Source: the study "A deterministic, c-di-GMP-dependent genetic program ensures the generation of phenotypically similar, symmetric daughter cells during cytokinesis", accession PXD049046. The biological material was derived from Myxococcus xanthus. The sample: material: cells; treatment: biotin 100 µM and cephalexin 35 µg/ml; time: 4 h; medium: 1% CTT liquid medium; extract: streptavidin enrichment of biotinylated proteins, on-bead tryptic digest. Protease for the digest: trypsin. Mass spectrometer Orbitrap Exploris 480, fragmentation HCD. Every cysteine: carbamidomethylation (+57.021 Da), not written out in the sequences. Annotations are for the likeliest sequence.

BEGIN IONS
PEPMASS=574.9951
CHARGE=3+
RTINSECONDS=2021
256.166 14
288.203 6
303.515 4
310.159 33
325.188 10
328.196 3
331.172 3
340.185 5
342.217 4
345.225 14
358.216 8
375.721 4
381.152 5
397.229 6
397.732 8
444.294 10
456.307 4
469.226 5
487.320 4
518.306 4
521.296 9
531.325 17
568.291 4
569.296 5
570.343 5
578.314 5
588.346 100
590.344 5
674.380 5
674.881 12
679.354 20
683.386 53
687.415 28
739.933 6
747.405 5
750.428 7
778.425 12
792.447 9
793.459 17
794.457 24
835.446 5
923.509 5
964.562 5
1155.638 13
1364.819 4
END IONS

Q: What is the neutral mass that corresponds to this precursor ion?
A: From (m/z − 1.00728) × 3 we get 1721.963 Da.

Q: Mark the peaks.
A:
* 288.203 = y2
* 325.188 = internal-PIN
* 328.196 = y3-NH3
* 345.225 = y3
* 358.216 = b3
* 444.294 = y4
* 469.226 = internal-NK[Biotin]
* 521.296 = y8^2
* 531.325 = y5
* 568.291 = internal-NK[Biotin]V
* 570.343 = y6-H2O
* 578.314 = y9^2
* 588.346 = y6
* 674.380 = y11-H2O^2
* 674.881 = y11-NH3^2
* 683.386 = y11^2
* 687.415 = y7
* 739.933 = y12^2
* 778.425 = internal-PINK[Biotin]V
* 835.446 = internal-PINK[Biotin]VG
* 1155.638 = y9

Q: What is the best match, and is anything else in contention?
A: IMIPINK[Biotin]VGSVGLR
Match confidence: strong

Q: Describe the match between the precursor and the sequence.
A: The computed m/z is 574.9968; the error is therefore -2.9 ppm.